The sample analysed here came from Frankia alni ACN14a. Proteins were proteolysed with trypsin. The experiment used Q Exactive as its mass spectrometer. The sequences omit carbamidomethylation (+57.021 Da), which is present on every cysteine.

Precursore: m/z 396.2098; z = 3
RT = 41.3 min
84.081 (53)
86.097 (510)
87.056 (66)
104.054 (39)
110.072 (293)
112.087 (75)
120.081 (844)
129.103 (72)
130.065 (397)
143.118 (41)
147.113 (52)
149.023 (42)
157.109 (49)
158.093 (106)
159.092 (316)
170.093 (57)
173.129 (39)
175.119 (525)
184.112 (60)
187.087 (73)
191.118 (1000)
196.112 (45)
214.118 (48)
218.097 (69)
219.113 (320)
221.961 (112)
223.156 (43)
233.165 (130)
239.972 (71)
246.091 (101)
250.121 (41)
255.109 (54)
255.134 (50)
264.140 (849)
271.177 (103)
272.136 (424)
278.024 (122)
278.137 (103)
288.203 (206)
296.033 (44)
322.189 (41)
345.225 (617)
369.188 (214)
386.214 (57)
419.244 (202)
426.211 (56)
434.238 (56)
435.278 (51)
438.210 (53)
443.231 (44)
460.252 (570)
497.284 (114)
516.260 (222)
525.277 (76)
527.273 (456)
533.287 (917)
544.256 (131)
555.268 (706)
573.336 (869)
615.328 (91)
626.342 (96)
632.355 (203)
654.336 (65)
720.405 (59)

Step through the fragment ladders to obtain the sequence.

The 3+ precursor at m/z 396.2098 corresponds to a neutral mass of 1185.608 Da.

y ladder as read from the C-terminus, with water plus a proton (19.018) as the base:
y1 175.119: +156.101 = R
y2 288.203: +113.084 = L/I
y3 419.244: +131.041 = M
y4 533.287: +114.043 = N
y5 632.355: +99.068 = V
Difference between MH+ and the last y ion: 554.26 = an unassigned stretch

b-ion series, N-terminus onward, starting at 1.007 (a proton):
b2 272.136: +271.129 = a gap, perhaps D + R
b3 369.188: +97.052 = P
b4 555.268: +186.080 = W
b5 654.336: +99.068 = V

Sequence with mass gaps: <gap 271.129>PWVNMLR. L stands for leucine or isoleucine, which have the same mass.

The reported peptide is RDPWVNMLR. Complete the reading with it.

The gap of 271.129 is RD, calculated 271.128.
Total: 1185.608 Da calculated, 1185.608 Da from the precursor.

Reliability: secure, 99%
What each peak is:
m/z 533.287: y4+
m/z 555.268: b4+
m/z 175.119: y1+
m/z 86.097: immonium L/I
m/z 527.273: a4+
m/z 272.136: b2+
m/z 159.092: immonium W
m/z 516.260: y4-NH3+
m/z 369.188: b3+
m/z 288.203: y2+
m/z 632.355: y5+
m/z 419.244: y3+
m/z 158.093: y1-NH3+
m/z 278.137: b4++
m/z 271.177: y2-NH3+
m/z 626.342: a5+
m/z 615.328: y5-NH3+
m/z 112.087: immonium R-NH3
m/z 87.056: immonium N
m/z 654.336: b5+
m/z 255.109: b2-NH3+
m/z 157.109: y1-H2O+
m/z 104.054: immonium M